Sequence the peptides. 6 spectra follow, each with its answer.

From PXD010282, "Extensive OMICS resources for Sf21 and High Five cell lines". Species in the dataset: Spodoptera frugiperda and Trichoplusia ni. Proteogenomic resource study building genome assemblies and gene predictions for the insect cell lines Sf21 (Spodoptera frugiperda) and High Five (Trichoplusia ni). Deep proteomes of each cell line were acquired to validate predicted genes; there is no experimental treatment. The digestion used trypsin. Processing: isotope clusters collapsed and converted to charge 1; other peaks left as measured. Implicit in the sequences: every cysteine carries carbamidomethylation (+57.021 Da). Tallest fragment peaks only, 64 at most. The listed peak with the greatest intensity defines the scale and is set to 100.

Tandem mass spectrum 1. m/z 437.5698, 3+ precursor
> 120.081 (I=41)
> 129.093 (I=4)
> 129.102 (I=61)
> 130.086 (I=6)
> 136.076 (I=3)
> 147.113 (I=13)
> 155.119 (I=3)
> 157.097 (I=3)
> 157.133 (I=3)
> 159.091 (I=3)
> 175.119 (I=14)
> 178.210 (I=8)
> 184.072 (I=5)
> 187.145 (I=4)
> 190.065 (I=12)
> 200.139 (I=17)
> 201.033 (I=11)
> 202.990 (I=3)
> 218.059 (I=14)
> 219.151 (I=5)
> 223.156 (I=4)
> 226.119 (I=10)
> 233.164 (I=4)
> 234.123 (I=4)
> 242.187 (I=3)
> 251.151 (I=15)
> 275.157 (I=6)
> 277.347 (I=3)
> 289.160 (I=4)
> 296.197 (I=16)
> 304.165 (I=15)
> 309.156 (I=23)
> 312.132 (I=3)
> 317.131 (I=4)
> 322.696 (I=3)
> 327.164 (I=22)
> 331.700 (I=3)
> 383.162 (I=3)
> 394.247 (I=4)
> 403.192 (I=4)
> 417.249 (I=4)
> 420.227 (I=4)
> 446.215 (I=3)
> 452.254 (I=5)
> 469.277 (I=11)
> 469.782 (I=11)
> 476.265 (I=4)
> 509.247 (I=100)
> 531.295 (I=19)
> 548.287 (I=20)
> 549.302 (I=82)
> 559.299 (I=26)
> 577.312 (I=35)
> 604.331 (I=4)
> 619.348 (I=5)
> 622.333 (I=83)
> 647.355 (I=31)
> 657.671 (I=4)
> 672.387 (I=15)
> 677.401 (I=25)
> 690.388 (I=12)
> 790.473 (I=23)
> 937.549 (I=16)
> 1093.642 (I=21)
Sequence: GCGVFLKPGTFK
ID confidence: 0.99
Other possibilities: nothing close
Modifications: only the fixed ones; Order taken from the database: G1-C2, G3-V4, G9-F11
Peak assignments:
> 120.081 (I=41) Imm-F
> 129.093 (I=4) unknown
> 129.102 (I=61) y1-H2O
> 130.086 (I=6) y1-NH3
> 136.076 (I=3) unknown
> 147.113 (I=13) y1
> 155.119 (I=3) unknown
> 157.097 (I=3) unknown
> 157.133 (I=3) unknown
> 159.091 (I=3) unknown
> 175.119 (I=14) unknown
> 178.210 (I=8) unknown
> 184.072 (I=5) unknown
> 187.145 (I=4) unknown
> 190.065 (I=12) a2
> 200.139 (I=17) unknown
> 201.033 (I=11) unknown
> 202.990 (I=3) unknown
> 218.059 (I=14) b2
> 219.151 (I=5) unknown
> 223.156 (I=4) unknown
> 226.119 (I=10) unknown
> 233.164 (I=4) unknown
> 234.123 (I=4) unknown
> 242.187 (I=3) unknown
> 251.151 (I=15) unknown
> 275.157 (I=6) y5^2
> 277.347 (I=3) unknown
> 289.160 (I=4) unknown
> 296.197 (I=16) unknown
> 304.165 (I=15) int GVF
> 309.156 (I=23) unknown
> 312.132 (I=3) unknown
> 317.131 (I=4) unknown
> 322.696 (I=3) unknown
> 327.164 (I=22) unknown
> 331.700 (I=3) unknown
> 383.162 (I=3) unknown
> 394.247 (I=4) unknown
> 403.192 (I=4) unknown
> 417.249 (I=4) int GVFL
> 420.227 (I=4) unknown
> 446.215 (I=3) unknown
> 452.254 (I=5) y4
> 469.277 (I=11) y8^2
> 469.782 (I=11) y8^2 iso1
> 476.265 (I=4) unknown
> 509.247 (I=100) unknown
> 531.295 (I=19) y5-H2O
> 548.287 (I=20) unknown
> 549.302 (I=82) y5
> 559.299 (I=26) unknown
> 577.312 (I=35) unknown
> 604.331 (I=4) unknown
> 619.348 (I=5) unknown
> 622.333 (I=83) unknown
> 647.355 (I=31) unknown
> 657.671 (I=4) unknown
> 672.387 (I=15) unknown
> 677.401 (I=25) y6
> 690.388 (I=12) unknown
> 790.473 (I=23) y7
> 937.549 (I=16) y8
> 1093.642 (I=21) y10

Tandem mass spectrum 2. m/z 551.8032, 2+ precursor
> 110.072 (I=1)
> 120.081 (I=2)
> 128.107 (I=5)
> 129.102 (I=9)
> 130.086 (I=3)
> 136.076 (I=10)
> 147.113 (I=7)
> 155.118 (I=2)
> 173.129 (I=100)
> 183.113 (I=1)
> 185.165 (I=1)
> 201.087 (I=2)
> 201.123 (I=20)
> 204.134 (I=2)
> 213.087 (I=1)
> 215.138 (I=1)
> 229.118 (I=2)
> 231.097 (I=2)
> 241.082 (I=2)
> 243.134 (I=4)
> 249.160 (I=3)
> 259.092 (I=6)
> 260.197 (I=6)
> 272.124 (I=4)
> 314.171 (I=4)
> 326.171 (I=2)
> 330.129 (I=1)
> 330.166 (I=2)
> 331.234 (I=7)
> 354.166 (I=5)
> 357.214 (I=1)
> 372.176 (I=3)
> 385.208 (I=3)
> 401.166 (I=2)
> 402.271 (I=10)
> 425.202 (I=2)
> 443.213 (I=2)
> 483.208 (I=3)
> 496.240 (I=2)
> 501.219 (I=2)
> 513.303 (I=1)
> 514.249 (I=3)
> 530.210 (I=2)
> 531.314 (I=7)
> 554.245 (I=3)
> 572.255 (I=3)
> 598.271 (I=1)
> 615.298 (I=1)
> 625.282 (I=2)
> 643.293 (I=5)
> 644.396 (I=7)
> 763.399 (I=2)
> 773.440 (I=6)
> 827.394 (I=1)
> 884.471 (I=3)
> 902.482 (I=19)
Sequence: TVEEIEAALK
ID confidence: 0.99
Other possibilities: nothing close
Modifications: none; Protein's organism: Spodoptera frugiperda; Order taken from the database: T1-V2
Peak assignments:
> 110.072 (I=1) unknown
> 120.081 (I=2) unknown
> 128.107 (I=5) unknown
> 129.102 (I=9) y1-H2O
> 130.086 (I=3) y1-NH3
> 136.076 (I=10) unknown
> 147.113 (I=7) y1
> 155.118 (I=2) unknown
> 173.129 (I=100) a2
> 183.113 (I=1) b2-H2O
> 185.165 (I=1) unknown
> 201.087 (I=2) int EA
> 201.123 (I=20) b2
> 204.134 (I=2) unknown
> 213.087 (I=1) unknown
> 215.138 (I=1) int EI-CO
> 229.118 (I=2) int VE
> 231.097 (I=2) int EE-CO
> 241.082 (I=2) int EE-H2O
> 243.134 (I=4) int EI
> 249.160 (I=3) unknown
> 259.092 (I=6) int EE
> 260.197 (I=6) y2
> 272.124 (I=4) int EAA
> 314.171 (I=4) int IEA
> 326.171 (I=2) unknown
> 330.129 (I=1) unknown
> 330.166 (I=2) b3
> 331.234 (I=7) y3
> 354.166 (I=5) int EEI-H2O
> 357.214 (I=1) unknown
> 372.176 (I=3) int EEI
> 385.208 (I=3) int IEAA
> 401.166 (I=2) unknown
> 402.271 (I=10) y4
> 425.202 (I=2) unknown
> 443.213 (I=2) int EIEA
> 483.208 (I=3) unknown
> 496.240 (I=2) unknown
> 501.219 (I=2) int EEIE
> 513.303 (I=1) y5-H2O
> 514.249 (I=3) unknown
> 530.210 (I=2) unknown
> 531.314 (I=7) y5
> 554.245 (I=3) unknown
> 572.255 (I=3) unknown
> 598.271 (I=1) unknown
> 615.298 (I=1) unknown
> 625.282 (I=2) unknown
> 643.293 (I=5) unknown
> 644.396 (I=7) y6
> 763.399 (I=2) unknown
> 773.440 (I=6) y7
> 827.394 (I=1) unknown
> 884.471 (I=3) y8-H2O
> 902.482 (I=19) y8

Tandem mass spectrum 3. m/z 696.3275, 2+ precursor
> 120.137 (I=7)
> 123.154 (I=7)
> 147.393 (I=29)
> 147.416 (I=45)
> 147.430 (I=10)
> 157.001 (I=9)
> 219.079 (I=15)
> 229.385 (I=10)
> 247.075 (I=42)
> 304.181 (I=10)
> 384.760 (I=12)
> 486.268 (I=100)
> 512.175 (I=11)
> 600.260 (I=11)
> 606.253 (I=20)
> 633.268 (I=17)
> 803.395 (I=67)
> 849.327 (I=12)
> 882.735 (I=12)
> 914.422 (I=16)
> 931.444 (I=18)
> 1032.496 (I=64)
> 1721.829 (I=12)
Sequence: MDITQSTEPQNK
ID confidence: 0.90
Other possibilities: nothing close
Modifications: none; Protein's organism: Trichoplusia ni; Order taken from the database: M1-D2, S6-E8, P9-K12
Peak assignments:
> 120.137 (I=7) unknown
> 123.154 (I=7) unknown
> 147.393 (I=29) unknown
> 147.416 (I=45) unknown
> 147.430 (I=10) unknown
> 157.001 (I=9) unknown
> 219.079 (I=15) a2
> 229.385 (I=10) unknown
> 247.075 (I=42) b2
> 304.181 (I=10) unknown
> 384.760 (I=12) unknown
> 486.268 (I=100) y4
> 512.175 (I=11) unknown
> 600.260 (I=11) unknown
> 606.253 (I=20) unknown
> 633.268 (I=17) unknown
> 803.395 (I=67) y7
> 849.327 (I=12) unknown
> 882.735 (I=12) unknown
> 914.422 (I=16) y8-NH3
> 931.444 (I=18) y8
> 1032.496 (I=64) y9
> 1721.829 (I=12) unknown

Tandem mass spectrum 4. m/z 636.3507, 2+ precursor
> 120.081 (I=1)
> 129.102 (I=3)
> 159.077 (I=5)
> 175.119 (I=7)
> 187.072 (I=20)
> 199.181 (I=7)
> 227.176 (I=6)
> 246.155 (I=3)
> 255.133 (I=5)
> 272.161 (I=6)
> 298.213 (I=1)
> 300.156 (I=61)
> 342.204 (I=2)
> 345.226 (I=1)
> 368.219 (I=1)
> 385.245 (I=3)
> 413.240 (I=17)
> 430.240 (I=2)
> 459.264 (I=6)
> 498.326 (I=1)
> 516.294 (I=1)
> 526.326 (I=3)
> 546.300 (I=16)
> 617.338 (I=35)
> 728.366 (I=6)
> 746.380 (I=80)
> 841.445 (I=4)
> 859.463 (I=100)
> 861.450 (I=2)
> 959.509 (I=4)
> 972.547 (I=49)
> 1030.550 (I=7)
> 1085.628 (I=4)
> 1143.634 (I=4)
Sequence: DALLLEASNVAR
ID confidence: 0.99
Other possibilities: nothing close
Modifications: none; Order taken from the database: D1-A2
Peak assignments:
> 120.081 (I=1) unknown
> 129.102 (I=3) unknown
> 159.077 (I=5) a2
> 175.119 (I=7) y1
> 187.072 (I=20) b2
> 199.181 (I=7) int LL-CO
> 227.176 (I=6) int LL
> 246.155 (I=3) y2
> 255.133 (I=5) unknown
> 272.161 (I=6) a3
> 298.213 (I=1) int ALL
> 300.156 (I=61) b3
> 342.204 (I=2) unknown
> 345.226 (I=1) y3
> 368.219 (I=1) unknown
> 385.245 (I=3) a4
> 413.240 (I=17) b4
> 430.240 (I=2) y8^2
> 459.264 (I=6) y4
> 498.326 (I=1) a5
> 516.294 (I=1) unknown
> 526.326 (I=3) b5
> 546.300 (I=16) y5
> 617.338 (I=35) y6
> 728.366 (I=6) y7-H2O
> 746.380 (I=80) y7
> 841.445 (I=4) y8-H2O
> 859.463 (I=100) y8
> 861.450 (I=2) unknown
> 959.509 (I=4) unknown
> 972.547 (I=49) y9
> 1030.550 (I=7) unknown
> 1085.628 (I=4) y10
> 1143.634 (I=4) unknown

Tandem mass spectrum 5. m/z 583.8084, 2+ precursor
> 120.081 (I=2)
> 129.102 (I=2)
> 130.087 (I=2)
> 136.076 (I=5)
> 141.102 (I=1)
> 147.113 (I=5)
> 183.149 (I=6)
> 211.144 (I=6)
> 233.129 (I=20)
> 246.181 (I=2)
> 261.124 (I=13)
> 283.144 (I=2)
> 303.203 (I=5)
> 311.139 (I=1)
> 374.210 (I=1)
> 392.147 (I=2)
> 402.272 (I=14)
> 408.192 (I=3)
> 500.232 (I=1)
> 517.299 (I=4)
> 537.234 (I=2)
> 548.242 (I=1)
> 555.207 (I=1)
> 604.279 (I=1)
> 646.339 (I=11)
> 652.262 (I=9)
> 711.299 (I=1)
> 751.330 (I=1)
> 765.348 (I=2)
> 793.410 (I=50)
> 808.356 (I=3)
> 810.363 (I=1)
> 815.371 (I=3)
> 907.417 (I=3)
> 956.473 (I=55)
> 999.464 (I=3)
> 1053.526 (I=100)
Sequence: IPYFEDVGVK
ID confidence: 0.99
Other possibilities: nothing close
Modifications: none; Protein's organism: Trichoplusia ni; Order taken from the database: none
Peak assignments:
> 120.081 (I=2) Imm-F
> 129.102 (I=2) y1-H2O
> 130.087 (I=2) y1-NH3
> 136.076 (I=5) Imm-Y
> 141.102 (I=1) unknown
> 147.113 (I=5) y1
> 183.149 (I=6) a2
> 211.144 (I=6) b2
> 233.129 (I=20) int PY-CO
> 246.181 (I=2) y2
> 261.124 (I=13) int PY
> 283.144 (I=2) int YF-CO
> 303.203 (I=5) y3
> 311.139 (I=1) int YF
> 374.210 (I=1) b3
> 392.147 (I=2) int FED
> 402.272 (I=14) y4
> 408.192 (I=3) int PYF
> 500.232 (I=1) unknown
> 517.299 (I=4) y5
> 537.234 (I=2) int PYFE
> 548.242 (I=1) unknown
> 555.207 (I=1) int YFED
> 604.279 (I=1) unknown
> 646.339 (I=11) y6
> 652.262 (I=9) int PYFED
> 711.299 (I=1) unknown
> 751.330 (I=1) int PYFEDV
> 765.348 (I=2) b6
> 793.410 (I=50) y7
> 808.356 (I=3) unknown
> 810.363 (I=1) unknown
> 815.371 (I=3) unknown
> 907.417 (I=3) unknown
> 956.473 (I=55) y8
> 999.464 (I=3) unknown
> 1053.526 (I=100) y9

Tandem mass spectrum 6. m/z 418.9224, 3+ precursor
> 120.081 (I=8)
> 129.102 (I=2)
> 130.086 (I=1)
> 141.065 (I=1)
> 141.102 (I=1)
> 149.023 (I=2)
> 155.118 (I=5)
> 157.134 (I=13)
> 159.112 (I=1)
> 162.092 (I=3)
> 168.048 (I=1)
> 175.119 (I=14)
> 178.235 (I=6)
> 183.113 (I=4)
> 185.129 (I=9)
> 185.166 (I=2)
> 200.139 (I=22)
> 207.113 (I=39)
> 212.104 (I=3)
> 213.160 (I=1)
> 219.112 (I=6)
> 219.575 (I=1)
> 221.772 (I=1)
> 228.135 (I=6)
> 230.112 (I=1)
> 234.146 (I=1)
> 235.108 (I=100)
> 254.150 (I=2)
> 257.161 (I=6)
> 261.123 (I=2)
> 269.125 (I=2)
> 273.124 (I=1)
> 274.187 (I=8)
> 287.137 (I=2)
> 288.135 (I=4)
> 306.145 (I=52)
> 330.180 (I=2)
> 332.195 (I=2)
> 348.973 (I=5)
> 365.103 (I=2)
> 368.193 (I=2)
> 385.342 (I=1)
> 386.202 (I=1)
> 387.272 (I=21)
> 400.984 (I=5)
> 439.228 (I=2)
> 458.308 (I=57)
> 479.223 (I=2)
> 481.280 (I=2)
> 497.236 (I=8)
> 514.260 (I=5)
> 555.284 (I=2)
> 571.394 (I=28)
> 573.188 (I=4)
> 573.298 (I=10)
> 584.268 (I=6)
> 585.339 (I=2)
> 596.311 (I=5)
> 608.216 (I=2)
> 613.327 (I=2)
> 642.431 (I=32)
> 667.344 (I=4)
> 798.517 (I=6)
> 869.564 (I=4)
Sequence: NIGTAGVALAIVR
ID confidence: 0.99
Other possibilities: nothing close
Modifications: none; Protein's organism: Trichoplusia ni; Order taken from the database: N1-I2, G3-T4
Peak assignments:
> 120.081 (I=8) unknown
> 129.102 (I=2) unknown
> 130.086 (I=1) unknown
> 141.065 (I=1) unknown
> 141.102 (I=1) unknown
> 149.023 (I=2) unknown
> 155.118 (I=5) unknown
> 157.134 (I=13) int AL-CO
> 159.112 (I=1) unknown
> 162.092 (I=3) unknown
> 168.048 (I=1) unknown
> 175.119 (I=14) y1
> 178.235 (I=6) unknown
> 183.113 (I=4) unknown
> 185.129 (I=9) int AL
> 185.166 (I=2) int IV-CO
> 200.139 (I=22) a2
> 207.113 (I=39) unknown
> 212.104 (I=3) int GTA-H2O
> 213.160 (I=1) int IV
> 219.112 (I=6) unknown
> 219.575 (I=1) unknown
> 221.772 (I=1) unknown
> 228.135 (I=6) b2
> 230.112 (I=1) int GTA
> 234.146 (I=1) unknown
> 235.108 (I=100) unknown
> 254.150 (I=2) unknown
> 257.161 (I=6) a3
> 261.123 (I=2) unknown
> 269.125 (I=2) unknown
> 273.124 (I=1) unknown
> 274.187 (I=8) y2
> 287.137 (I=2) int GTAG
> 288.135 (I=4) unknown
> 306.145 (I=52) unknown
> 330.180 (I=2) unknown
> 332.195 (I=2) unknown
> 348.973 (I=5) unknown
> 365.103 (I=2) unknown
> 368.193 (I=2) b4-H2O
> 385.342 (I=1) unknown
> 386.202 (I=1) b4
> 387.272 (I=21) y3
> 400.984 (I=5) unknown
> 439.228 (I=2) b5-H2O
> 458.308 (I=57) y4
> 479.223 (I=2) unknown
> 481.280 (I=2) unknown
> 497.236 (I=8) b6-NH3
> 514.260 (I=5) b6
> 555.284 (I=2) unknown
> 571.394 (I=28) y5
> 573.188 (I=4) unknown
> 573.298 (I=10) unknown
> 584.268 (I=6) unknown
> 585.339 (I=2) a7
> 596.311 (I=5) b7-NH3
> 608.216 (I=2) unknown
> 613.327 (I=2) b7
> 642.431 (I=32) y6
> 667.344 (I=4) b8-NH3
> 798.517 (I=6) y8
> 869.564 (I=4) y9